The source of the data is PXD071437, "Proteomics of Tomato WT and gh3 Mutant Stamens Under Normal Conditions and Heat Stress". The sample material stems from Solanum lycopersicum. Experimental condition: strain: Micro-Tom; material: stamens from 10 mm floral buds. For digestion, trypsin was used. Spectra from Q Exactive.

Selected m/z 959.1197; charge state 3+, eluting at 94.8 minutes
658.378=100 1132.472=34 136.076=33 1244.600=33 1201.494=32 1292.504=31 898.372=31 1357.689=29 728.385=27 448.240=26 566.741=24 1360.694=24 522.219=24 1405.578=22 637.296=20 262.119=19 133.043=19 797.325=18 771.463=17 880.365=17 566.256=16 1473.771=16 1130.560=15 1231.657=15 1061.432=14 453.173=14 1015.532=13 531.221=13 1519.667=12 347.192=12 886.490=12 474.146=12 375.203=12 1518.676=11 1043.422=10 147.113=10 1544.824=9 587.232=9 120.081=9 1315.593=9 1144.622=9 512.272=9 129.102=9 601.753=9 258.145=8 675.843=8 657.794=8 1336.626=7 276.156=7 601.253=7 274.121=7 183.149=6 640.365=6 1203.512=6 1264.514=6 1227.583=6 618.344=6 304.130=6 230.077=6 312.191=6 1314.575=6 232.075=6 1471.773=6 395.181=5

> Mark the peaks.
129.102 is y1-H2O; 133.043 is imm C(cam); 136.076 is imm Y; 147.113 is y1; 230.077 is internal ND; 232.075 is internal AC[Carbamidomethyl]; 258.145 is y2-H2O; 274.121 is internal C[Carbamidomethyl]L; 276.156 is y2; 312.191 is internal PIT; 347.192 is y3; 448.240 is y4; 453.173 is b4; 474.146 is internal NDED; 512.272 is internal PITAE; 522.219 is b9-H2O++; 531.221 is b9++; 566.256 is b5; 566.741 is b10++; 637.296 is b6; 640.365 is y6-H2O; 658.378 is y6; 771.463 is y7; 797.325 is b7; 880.365 is b8-H2O; 886.490 is y8; 898.372 is b8; 1015.532 is y9; 1043.422 is b9-H2O; 1061.432 is b9; 1130.560 is y10; 1132.472 is b10; 1227.583 is y11-NH3; 1244.600 is y11; 1264.514 is a11; 1292.504 is b11; 1357.689 is y12; 1405.578 is b12; 1518.676 is b13; 1519.667 is b13 isotope

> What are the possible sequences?
1) [Acetyl]-SHGEIAC[Carbamidomethyl]TYAC[Carbamidomethyl]LILNDEDIPITAEK	firm, 99%
Likely also present: FNLALESGNIEIALESAK (2+, m/z 960.01): 262.119 is b2; 375.203 is b3; 618.344 is y6; 1144.622 is y11; 1231.657 is y12; 1360.694 is y13; 1473.771 is y14; 1544.824 is y15